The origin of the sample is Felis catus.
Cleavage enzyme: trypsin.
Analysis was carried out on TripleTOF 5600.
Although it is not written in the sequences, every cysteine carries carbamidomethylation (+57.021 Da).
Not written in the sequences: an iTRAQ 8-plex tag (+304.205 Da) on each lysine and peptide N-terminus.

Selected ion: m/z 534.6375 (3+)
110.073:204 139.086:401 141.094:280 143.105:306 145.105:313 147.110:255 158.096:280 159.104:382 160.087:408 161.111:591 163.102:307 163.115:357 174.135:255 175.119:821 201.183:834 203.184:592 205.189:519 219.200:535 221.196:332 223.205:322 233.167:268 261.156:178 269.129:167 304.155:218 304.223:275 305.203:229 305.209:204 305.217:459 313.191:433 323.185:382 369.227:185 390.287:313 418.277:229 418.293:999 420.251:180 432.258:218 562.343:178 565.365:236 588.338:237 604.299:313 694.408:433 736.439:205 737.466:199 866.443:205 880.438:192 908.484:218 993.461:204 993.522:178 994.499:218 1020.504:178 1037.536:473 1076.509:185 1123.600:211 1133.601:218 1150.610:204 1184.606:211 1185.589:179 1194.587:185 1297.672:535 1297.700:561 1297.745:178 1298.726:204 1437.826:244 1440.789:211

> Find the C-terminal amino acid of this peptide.
Arginine, written R.

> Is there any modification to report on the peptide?
The answer is no.

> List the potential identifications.
LFEGDKER - 98%

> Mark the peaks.
  175.119 y1
  304.155 y2
  1037.536 y6
  1184.606 y7
  418.293 b1
  565.365 b2
  694.408 b3
  866.443 b5
  1298.726 b6
  1020.504 y6-NH3
  305.209 tag ion